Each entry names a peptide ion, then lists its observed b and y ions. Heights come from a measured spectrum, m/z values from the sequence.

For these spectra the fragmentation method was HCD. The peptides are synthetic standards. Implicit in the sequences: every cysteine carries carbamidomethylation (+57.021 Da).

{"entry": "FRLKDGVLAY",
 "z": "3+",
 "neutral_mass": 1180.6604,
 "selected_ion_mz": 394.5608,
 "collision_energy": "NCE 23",
 "masses": [182.081, 253.118, 304.177, 359.206, 408.740, 417.261, 465.282, 500.801, 545.356, 660.383, 816.473],
 "heights": [100, 17, 3, 2, 15, 2, 33, 57, 6, 3, 4],
 "assignment": ["y1", "y2", "b2", "b6++", "b7++", "b3", "b8++", "b9++", "b4", "b5", "b7"]}

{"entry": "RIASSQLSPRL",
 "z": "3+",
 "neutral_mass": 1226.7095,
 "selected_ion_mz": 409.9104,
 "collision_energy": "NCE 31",
 "masses": [132.102, 193.132, 270.192, 288.203, 341.230, 385.256, 428.262, 472.288, 515.294, 585.372, 643.352, 713.430, 756.436],
 "heights": [4, 6, 13, 3, 19, 51, 28, 100, 31, 56, 60, 4, 6],
 "assignment": ["y1", "y3++", "b2", "y2", "b3", "y3", "b4", "y4", "b5", "y5", "b6", "y6", "b7"]}

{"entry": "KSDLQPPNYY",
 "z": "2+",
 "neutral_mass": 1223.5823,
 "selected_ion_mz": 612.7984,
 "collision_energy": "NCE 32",
 "masses": [182.081, 216.134, 286.656, 331.161, 335.182, 345.145, 522.261, 556.240, 572.304, 653.293, 669.357, 766.409, 880.452, 1043.516],
 "heights": [31, 2, 2, 5, 3, 18, 5, 12, 47, 100, 11, 2, 49, 14],
 "assignment": ["y1", "b2", "b5++", "b3", "b6++", "y2", "b9++", "y4", "b5", "y5", "b6", "b7", "b8", "b9"]}

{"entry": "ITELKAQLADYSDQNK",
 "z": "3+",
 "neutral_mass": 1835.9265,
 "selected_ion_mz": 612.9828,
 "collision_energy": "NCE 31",
 "masses": [147.113, 215.139, 261.156, 344.182, 389.214, 504.241, 591.273, 690.841, 747.383, 754.337, 784.456, 811.905, 862.429, 869.364, 897.540, 940.401, 1053.485, 1181.543, 1252.580],
 "heights": [38, 50, 25, 12, 12, 25, 62, 38, 38, 50, 38, 50, 100, 88, 12, 62, 25, 12, 38],
 "assignment": ["y1", "b2", "y2", "b3", "y3", "y4", "y5", "y12++", "y13++", "y6", "b7", "y14++", "y15++", "y7", "b8", "y8", "y9", "y10", "y11"]}

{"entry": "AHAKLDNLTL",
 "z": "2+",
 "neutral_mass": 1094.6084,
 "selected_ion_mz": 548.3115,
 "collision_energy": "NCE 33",
 "masses": [132.102, 209.103, 233.150, 280.140, 318.677, 375.698, 408.235, 432.240, 482.764, 512.793, 521.319, 636.346, 750.389, 816.483, 863.473, 887.520, 964.521],
 "heights": [19, 100, 67, 27, 2, 7, 7, 14, 14, 5, 10, 14, 24, 2, 25, 11, 3],
 "assignment": ["y1", "b2", "y2", "b3", "b6++", "b7++", "b4", "b8++", "b9++", "y9++", "b5", "b6", "b7", "y7", "b8", "y8", "b9"]}

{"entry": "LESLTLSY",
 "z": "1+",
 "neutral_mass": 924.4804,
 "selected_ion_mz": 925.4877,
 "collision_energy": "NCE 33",
 "masses": [182.081, 243.134, 269.113, 330.166, 382.197, 443.250, 483.245, 544.298, 657.382],
 "heights": [11, 78, 55, 100, 10, 16, 6, 27, 7],
 "assignment": ["y1", "b2", "y2", "b3", "y3", "b4", "y4", "b5", "b6"]}

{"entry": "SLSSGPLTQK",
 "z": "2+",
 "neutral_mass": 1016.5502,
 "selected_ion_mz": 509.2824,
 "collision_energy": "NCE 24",
 "masses": [147.113, 201.123, 409.224, 643.377, 730.409, 817.441],
 "heights": [18, 36, 9, 27, 18, 100],
 "assignment": ["y1", "b2", "y8++", "y6", "y7", "y8"]}

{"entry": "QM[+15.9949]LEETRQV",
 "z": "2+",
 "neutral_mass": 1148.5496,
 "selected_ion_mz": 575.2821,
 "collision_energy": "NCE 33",
 "masses": [118.086, 246.145, 276.101, 389.185, 402.246, 437.735, 452.713, 503.294, 511.253, 516.743, 632.336, 761.379, 874.463, 1021.498],
 "heights": [2, 3, 15, 2, 11, 2, 1, 50, 1, 17, 66, 78, 100, 4],
 "assignment": ["y1", "y2", "b2", "b3", "y3", "y7++", "b7++", "y4", "y8++", "b8++", "y5", "y6", "y7", "y8"]}

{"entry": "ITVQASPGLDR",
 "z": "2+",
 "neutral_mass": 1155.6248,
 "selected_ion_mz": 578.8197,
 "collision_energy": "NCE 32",
 "masses": [175.119, 215.139, 279.156, 290.146, 314.207, 322.672, 422.220, 442.266, 460.251, 471.754, 513.303, 557.304, 644.336, 715.373, 843.432, 942.500, 1043.548],
 "heights": [11, 30, 8, 3, 2, 2, 7, 4, 4, 7, 3, 48, 56, 100, 74, 42, 14],
 "assignment": ["y1", "b2", "y5++", "y2", "b3", "y6++", "y8++", "b4", "y4", "y9++", "b5", "y5", "y6", "y7", "y8", "y9", "y10"]}

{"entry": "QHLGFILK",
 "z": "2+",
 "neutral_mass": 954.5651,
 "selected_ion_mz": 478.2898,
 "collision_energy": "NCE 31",
 "masses": [147.113, 260.197, 266.125, 373.281, 379.209, 414.261, 520.349, 577.371, 583.299, 690.455, 696.383, 809.467, 827.514],
 "heights": [100, 79, 19, 19, 12, 38, 10, 95, 14, 100, 16, 5, 7],
 "assignment": ["y1", "y2", "b2", "y3", "b3", "y7++", "y4", "y5", "b5", "y6", "b6", "b7", "y7"]}

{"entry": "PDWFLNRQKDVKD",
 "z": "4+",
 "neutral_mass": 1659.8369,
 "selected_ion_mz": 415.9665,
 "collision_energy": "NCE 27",
 "masses": [134.045, 213.087, 262.140, 302.669, 361.208, 399.166, 421.567, 434.219, 444.749, 467.242, 476.235, 483.593, 501.770, 509.940, 521.935, 546.235, 558.312, 593.312, 604.330, 631.846, 650.825, 724.886, 1002.533],
 "heights": [43, 46, 57, 3, 46, 60, 6, 17, 9, 3, 23, 17, 94, 9, 31, 43, 63, 3, 89, 100, 9, 6, 6],
 "assignment": ["y1", "b2", "y2", "y5++", "y3", "b3", "y10+++", "b10+++", "y7++", "b11+++", "y4", "y11+++", "y8++", "b12+++", "y12+++", "b4", "y9++", "b9++", "y5", "y10++", "b10++", "y11++", "y8"]}